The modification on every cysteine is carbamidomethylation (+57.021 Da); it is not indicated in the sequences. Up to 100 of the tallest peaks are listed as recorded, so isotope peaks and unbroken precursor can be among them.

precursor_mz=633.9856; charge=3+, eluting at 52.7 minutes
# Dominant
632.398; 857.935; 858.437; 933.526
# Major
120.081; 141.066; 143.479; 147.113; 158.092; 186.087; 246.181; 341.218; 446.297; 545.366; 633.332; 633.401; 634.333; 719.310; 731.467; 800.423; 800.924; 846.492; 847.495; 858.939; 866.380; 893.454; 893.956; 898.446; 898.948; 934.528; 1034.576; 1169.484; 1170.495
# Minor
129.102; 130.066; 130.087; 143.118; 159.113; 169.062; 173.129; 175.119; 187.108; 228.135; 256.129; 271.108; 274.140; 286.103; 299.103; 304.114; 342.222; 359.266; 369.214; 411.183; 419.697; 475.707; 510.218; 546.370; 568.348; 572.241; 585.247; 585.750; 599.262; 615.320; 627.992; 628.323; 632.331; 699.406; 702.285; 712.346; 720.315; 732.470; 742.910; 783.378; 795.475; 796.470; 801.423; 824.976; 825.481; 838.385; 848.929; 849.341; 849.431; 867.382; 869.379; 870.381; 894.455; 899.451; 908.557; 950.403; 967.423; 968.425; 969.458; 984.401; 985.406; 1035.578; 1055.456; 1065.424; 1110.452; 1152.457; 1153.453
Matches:
1. NADDRFFTSDVSVSLVK: 99%
Modifications: none
Molecular formula: C83H130N22O29
Precursor mass error: -1.3 ppm
Explained intensity: 64%
Bonds covered: 15 of 16
Source protein: Condensin complex subunit dpy-26 (dpy-26, G5EGE9)
Species: Caenorhabditis elegans
Precursor neutral mass: 1898.935 Da
Explained peaks: y15 2+ at 857.935; y15 2+ 13C at 858.437; y9 at 933.526; a2 at 158.092; y8 at 846.492; y7 at 731.467; y15 2+ 13C2 at 858.939; b7 at 866.380; imm F at 120.081; y14 2+ at 800.423; b10 at 1169.484; y16 2+ at 893.454; y9 13C at 934.528; y4 at 446.297; y16 2+ 13C at 893.956; y10 at 1034.576; b6 at 719.310; y5 at 545.366; y8 13C at 847.495; b10 13C at 1170.495; y14 2+ 13C at 800.924; y1 at 147.113; y2 at 246.181; b2 at 186.087; y1-H2O at 129.102; y7 13C at 732.470; b8 at 967.423; y10 13C at 1035.578; b10-NH3 at 1152.457; y15-H2O 2+ at 848.929; y15-H2O 2+ 13C at 849.431; y16 2+ 13C2 at 894.455; b10 2+ at 585.247; y1-NH3 at 130.087; b8-NH3 2+ at 475.707; int VS at 187.108; b7 13C at 867.382; y13 2+ at 742.910; y3 at 359.266; b10 2+ 13C at 585.750; a7 at 838.385; b8 13C at 968.425; int SVS-H2O at 256.129; int TSD-H2O at 286.103; b10-NH3 13C at 1153.453; b2-NH3 at 169.062; int SVS at 274.140; y5 13C at 546.370; int VS-CO at 159.113; b6-NH3 at 702.285; int TSD at 304.114; b5 at 572.241; b6 13C at 720.315; b8-NH3 at 950.403; y14 2+ 13C2 at 801.423

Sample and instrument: Species of origin: Caenorhabditis elegans. Sample conditions: treatment: BS3 cross-linking; dose: 0.5 mM BS3; extract: in-gel trypsin digest of cross-linked bands. Enzymatic digestion was performed using trypsin. Measured on Orbitrap Ascend.